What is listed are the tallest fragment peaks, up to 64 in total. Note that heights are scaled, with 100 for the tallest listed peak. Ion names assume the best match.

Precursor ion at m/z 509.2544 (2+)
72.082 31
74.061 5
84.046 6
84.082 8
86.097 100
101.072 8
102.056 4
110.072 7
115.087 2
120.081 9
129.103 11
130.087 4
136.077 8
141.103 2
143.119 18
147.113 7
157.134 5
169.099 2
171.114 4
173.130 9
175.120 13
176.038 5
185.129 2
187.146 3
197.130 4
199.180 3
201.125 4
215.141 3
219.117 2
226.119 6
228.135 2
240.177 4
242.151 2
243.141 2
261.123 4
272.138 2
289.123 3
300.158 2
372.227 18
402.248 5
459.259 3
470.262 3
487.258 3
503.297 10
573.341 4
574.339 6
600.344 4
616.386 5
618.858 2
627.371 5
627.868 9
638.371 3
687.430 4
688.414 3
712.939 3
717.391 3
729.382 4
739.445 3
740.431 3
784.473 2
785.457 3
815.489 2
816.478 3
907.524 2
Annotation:
ion	m/z
y1	147.113
y3	372.227
y4	487.258
y5	600.344
y6	729.382
b1	176.038
b2	289.123
y1-18	129.103
y1-17	130.087
a2	261.123
immonium E-18	84.046
immonium K-17	84.082
immonium L/I	86.097
immonium Q	101.072
immonium E	102.056
Possible identities:
1. (fo)-M(ox)LEIDPQK (favoured)
Precursor neutral mass: 1016.494 Da

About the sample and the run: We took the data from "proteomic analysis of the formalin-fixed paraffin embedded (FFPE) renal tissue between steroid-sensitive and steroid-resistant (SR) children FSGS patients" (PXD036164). Sample: Homo sapiens. Recorded for this sample: material: kidney biopsy, formalin-fixed paraffin-embedded; clinical group: focal segmental glomerulosclerosis (children). Digest: trypsin. These are HCD spectra acquired on Q Exactive HF.